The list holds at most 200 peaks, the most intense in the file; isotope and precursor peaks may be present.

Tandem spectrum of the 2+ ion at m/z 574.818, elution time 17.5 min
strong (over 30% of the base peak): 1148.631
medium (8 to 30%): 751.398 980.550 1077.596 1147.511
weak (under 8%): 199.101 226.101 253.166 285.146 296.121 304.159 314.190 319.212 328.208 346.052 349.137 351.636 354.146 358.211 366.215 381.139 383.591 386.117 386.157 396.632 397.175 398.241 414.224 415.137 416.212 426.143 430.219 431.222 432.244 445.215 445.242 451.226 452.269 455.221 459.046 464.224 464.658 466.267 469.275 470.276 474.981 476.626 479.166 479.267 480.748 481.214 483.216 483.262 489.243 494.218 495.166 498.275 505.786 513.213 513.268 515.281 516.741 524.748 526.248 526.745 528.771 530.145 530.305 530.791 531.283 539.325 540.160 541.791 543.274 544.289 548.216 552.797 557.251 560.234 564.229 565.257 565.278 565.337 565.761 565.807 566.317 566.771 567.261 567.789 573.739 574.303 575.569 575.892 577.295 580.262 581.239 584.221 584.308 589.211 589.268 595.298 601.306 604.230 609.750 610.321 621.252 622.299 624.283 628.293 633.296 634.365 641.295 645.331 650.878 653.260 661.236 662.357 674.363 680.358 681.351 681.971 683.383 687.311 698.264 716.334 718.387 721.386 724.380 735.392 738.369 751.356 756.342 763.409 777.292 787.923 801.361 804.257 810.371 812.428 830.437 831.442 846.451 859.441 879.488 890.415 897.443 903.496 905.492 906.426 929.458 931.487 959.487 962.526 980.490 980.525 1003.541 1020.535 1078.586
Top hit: APTKADVFTAK
Confidence in the match: near certain
Lower-ranked matches: none close
Calculated mass: 1147.6237 Da
Share of listed intensity explained: 54%
Species: Caulobacter vibrioides
Precursor neutral mass: 1147.621 Da
Order taken from the database: A10-K11
Ions assigned: b4 398.241; internal TKAD 416.212; y4 466.267; b5 469.275; b5+i 470.276; internal PTKAD 513.268; y10-H2O^2 530.305; y10-NH3^2 530.791; y5 565.337; parent-H2O^2 565.807; parent-NH3^2 566.317; b6 584.308; y6-H2O 662.357; y6 680.358; b7 683.383; y7 751.398; b8-H2O 812.428; b8 830.437; y8 879.488; a9 903.496; b9 931.487; y9-H2O 962.526; y9 980.550; y10 1077.596; parent 1148.631

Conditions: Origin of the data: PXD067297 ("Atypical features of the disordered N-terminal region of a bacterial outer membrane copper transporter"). Source organism: Caulobacter vibrioides NA1000. Recorded for this sample: strain: NA1000; medium: PYE. Digestion was done with trypsin. MS instrument: timsTOF Pro.